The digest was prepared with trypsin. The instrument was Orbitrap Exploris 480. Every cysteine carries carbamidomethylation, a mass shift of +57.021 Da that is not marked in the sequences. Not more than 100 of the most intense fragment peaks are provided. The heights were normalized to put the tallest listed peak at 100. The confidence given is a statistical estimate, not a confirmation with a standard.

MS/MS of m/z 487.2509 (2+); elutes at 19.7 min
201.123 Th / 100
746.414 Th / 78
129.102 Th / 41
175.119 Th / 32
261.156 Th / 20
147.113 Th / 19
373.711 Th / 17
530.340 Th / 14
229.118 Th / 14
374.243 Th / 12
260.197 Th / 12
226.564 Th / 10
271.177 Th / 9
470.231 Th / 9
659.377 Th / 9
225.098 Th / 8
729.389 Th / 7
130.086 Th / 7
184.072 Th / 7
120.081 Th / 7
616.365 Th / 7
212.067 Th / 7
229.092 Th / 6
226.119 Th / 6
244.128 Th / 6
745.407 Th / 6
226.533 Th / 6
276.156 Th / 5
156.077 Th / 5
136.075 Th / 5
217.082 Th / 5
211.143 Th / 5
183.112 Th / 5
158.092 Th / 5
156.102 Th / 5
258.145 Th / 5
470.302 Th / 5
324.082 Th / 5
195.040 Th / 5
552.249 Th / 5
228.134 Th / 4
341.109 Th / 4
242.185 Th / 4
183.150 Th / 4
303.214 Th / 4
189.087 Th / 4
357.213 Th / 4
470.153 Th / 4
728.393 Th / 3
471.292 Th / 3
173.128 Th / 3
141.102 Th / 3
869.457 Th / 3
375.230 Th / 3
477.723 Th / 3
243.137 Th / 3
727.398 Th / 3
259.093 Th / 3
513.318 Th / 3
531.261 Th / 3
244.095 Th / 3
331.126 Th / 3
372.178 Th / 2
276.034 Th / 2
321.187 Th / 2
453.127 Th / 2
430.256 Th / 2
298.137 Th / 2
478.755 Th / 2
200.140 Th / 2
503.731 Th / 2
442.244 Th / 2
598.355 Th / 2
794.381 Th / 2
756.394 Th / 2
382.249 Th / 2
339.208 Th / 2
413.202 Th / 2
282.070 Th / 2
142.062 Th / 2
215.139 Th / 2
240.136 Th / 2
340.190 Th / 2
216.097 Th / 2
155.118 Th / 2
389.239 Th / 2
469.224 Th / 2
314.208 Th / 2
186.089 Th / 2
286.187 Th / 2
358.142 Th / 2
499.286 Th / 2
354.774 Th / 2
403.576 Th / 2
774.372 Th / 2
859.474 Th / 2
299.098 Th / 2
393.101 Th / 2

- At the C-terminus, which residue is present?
  K, lysine.

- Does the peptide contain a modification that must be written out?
  None to report.

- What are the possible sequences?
  NNEEIINK (98%)

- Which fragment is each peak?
  129.102 y(1)-H2O | 130.086 y(1)-NH3 | 147.113 y(1) | 212.067 b(2)-NH3 | 229.092 b(2) | 244.128 y(2)-NH3 | 261.156 y(2) | 341.109 b(3)-NH3 | 357.213 y(3)-NH3 | 374.243 y(3) | 470.153 b(4)-NH3 | 598.355 y(5)-H2O | 616.365 y(5) | 727.398 y(6)-H2O | 745.407 y(6)

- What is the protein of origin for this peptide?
  Cell division protein ZapB (CBS1_04865, A0ABX5QRS9), residues 56 to 63.